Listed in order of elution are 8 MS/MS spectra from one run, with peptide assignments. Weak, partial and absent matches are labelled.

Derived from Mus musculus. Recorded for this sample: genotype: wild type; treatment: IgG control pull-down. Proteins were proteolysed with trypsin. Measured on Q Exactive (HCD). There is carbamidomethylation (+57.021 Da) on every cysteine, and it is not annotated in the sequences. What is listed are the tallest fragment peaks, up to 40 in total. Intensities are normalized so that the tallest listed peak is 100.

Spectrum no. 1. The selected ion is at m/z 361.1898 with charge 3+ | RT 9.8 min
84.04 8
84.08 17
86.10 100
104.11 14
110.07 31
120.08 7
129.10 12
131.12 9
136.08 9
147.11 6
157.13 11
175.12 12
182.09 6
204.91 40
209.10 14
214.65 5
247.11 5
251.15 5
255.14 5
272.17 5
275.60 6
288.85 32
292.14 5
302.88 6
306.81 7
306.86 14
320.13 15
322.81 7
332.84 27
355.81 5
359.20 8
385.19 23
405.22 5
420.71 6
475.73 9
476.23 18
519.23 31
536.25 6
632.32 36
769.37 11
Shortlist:
  LQAHLCSPR (0.99)
Monoisotopic mass: 1080.5498 Da
Precursor error: -2.1 ppm
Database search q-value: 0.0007
Protein match: E3 ubiquitin-protein ligase NHLRC1 (Nhlrc1, Q8BR37)
Protein positions: 259-267
Measured neutral mass: 1080.548 Da
Fragment ions:
Q-NH3 immonium: 84.04
L/I immonium: 86.10
H immonium: 110.07
y1: 175.12
int AH: 209.10
int HL: 251.15
y2-NH3: 255.14
y2: 272.17
y3: 359.20
y6^2: 385.19
y7^2: 420.71
y8-H2O^2: 475.73
y8-NH3^2: 476.23
y4: 519.23
y5: 632.32
y6: 769.37

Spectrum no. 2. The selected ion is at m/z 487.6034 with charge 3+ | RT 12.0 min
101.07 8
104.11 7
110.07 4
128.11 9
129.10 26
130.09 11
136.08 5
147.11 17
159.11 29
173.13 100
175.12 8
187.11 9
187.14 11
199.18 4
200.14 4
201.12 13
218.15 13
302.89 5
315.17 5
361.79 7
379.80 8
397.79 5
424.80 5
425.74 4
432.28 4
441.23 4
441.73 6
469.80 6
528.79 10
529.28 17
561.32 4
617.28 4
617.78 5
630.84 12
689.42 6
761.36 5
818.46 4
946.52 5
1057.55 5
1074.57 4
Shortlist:
  SISVQQEKETIAK (0.99)
Monoisotopic mass: 1459.7882 Da
Precursor error: +0.1 ppm
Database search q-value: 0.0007
Protein match: ATP synthase peripheral stalk subunit b, mitochondrial (Atp5pb, Q9CQQ7)
Protein positions: 226-238
Measured neutral mass: 1459.788 Da
Fragment ions:
Q immonium: 101.07
y1-H2O: 129.10
y1-NH3: 130.09
y1: 147.11
int SV-CO: 159.11
a2: 173.13
int SV: 187.11
y2-H2O: 200.14
b2: 201.12
y2: 218.15
int SVQ: 315.17
y4: 432.28
y9-H2O^2: 528.79
y9-NH3^2: 529.28
y5: 561.32
y11^2: 630.84
y6: 689.42
y7: 818.46
y8: 946.52
y9-NH3: 1057.55
y9: 1074.57

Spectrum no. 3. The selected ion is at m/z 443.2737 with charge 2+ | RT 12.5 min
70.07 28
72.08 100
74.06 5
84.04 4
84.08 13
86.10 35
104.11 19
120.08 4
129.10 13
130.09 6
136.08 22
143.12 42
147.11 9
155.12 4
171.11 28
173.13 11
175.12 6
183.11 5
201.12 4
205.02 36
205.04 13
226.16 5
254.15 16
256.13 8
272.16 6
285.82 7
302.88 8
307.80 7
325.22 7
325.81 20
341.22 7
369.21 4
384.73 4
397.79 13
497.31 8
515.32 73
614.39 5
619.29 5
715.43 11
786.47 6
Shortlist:
  VATVPGTLK (0.99)
Monoisotopic mass: 884.5331 Da
Precursor error: -0.3 ppm
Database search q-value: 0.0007
Protein match: Large ribosomal subunit protein uL30 (Rpl7, P14148)
Protein positions: 11-19
Measured neutral mass: 884.533 Da
Fragment ions:
P immonium: 70.07
V immonium: 72.08
T immonium: 74.06
K-NH3 immonium: 84.08
L/I immonium: 86.10
y1-H2O: 129.10
y1-NH3: 130.09
a2: 143.12
y1: 147.11
b2: 171.11
y4-NH3^2: 201.12
b3-H2O: 254.15
int PGT: 256.13
b3: 272.16
int ATVP: 369.21
y8-H2O^2: 384.73
y5-H2O: 497.31
y5: 515.32
y6: 614.39
y7: 715.43
y8: 786.47

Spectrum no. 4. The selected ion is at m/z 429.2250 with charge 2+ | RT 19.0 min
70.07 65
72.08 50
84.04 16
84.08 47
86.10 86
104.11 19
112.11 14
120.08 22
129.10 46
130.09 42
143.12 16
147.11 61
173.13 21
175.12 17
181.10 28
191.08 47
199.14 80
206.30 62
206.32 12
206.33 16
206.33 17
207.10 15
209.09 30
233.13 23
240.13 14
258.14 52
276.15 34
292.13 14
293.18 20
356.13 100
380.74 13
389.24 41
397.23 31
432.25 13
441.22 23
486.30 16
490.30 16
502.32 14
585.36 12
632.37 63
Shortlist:
  [Gln->pyro-Glu]-QPM[Oxidation]ILEK (0.99)
Monoisotopic mass: 856.4364 Da
Precursor error: -1.2 ppm
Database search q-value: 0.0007
Protein match: Elongation factor Tu, mitochondrial (Tufm, Q8BFR5)
Protein positions: 412-418
Measured neutral mass: 856.435 Da
Fragment ions:
P immonium: 70.07
a1: 84.04
K-NH3 immonium: 84.08
L/I immonium: 86.10
y1-H2O: 129.10
y1-NH3: 130.09
y1: 147.11
a2: 181.10
b2-H2O: 191.08
b2: 209.09
y2-H2O: 258.14
y2: 276.15
b3-CH4SO: 292.13
b3: 356.13
y3: 389.24
precursor-CH4SO^2: 397.23
y4: 502.32

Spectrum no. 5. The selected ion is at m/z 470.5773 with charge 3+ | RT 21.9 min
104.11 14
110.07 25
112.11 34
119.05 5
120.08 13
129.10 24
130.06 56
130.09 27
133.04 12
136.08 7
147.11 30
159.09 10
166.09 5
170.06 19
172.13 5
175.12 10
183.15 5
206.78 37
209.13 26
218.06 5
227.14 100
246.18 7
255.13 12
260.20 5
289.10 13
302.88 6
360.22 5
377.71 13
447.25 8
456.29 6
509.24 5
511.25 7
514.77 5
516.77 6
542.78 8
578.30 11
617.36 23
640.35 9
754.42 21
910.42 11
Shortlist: no reliable match
Measured neutral mass: 1408.710 Da

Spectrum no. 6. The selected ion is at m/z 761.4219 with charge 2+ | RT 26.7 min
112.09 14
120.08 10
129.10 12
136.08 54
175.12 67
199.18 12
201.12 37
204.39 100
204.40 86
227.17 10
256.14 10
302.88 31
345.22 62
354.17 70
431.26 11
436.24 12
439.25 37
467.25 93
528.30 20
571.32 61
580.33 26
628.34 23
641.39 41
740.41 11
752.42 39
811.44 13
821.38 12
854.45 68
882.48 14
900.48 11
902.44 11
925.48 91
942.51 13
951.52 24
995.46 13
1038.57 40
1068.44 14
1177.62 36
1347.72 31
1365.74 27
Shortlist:
  [Gln->pyro-Glu]-QELLLAGSRPELGR (0.99)
Monoisotopic mass: 1520.8311 Da
Precursor error: -1.2 ppm
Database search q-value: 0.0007
Protein match: Laforin (Epm2a, Q9WUA5)
Protein positions: 18-31
Measured neutral mass: 1520.829 Da
Fragment ions:
R-NH3 immonium: 112.09
y1: 175.12
int LL-CO: 199.18
int LL: 227.17
y3: 345.22
b3: 354.17
y8^2: 436.24
a4: 439.25
b4: 467.25
y10^2: 528.30
y5: 571.32
b5: 580.33
y12^2: 641.39
precursor-H2O^2: 752.42
y8-NH3: 854.45
y9-NH3: 925.48
y9: 942.51
b9: 951.52
y10-NH3: 1038.57
b11: 1177.62
b13: 1347.72

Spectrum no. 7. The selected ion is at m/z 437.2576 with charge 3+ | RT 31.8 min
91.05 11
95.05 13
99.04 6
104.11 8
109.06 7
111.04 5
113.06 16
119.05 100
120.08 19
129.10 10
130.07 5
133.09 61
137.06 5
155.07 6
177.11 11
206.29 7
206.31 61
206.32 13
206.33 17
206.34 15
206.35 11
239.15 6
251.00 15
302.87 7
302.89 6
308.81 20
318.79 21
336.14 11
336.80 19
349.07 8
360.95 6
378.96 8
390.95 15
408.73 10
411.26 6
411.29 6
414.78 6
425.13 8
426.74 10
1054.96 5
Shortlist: not identified
Measured neutral mass: 1308.751 Da

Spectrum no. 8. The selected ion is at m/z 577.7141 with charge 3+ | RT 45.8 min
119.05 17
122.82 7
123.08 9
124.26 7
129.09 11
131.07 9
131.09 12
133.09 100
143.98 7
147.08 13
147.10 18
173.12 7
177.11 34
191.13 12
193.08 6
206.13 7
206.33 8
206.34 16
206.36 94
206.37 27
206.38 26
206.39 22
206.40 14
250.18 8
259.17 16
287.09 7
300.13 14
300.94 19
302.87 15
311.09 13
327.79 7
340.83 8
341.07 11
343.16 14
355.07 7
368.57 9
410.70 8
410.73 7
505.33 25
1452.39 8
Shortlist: no confident match
Measured neutral mass: 1730.120 Da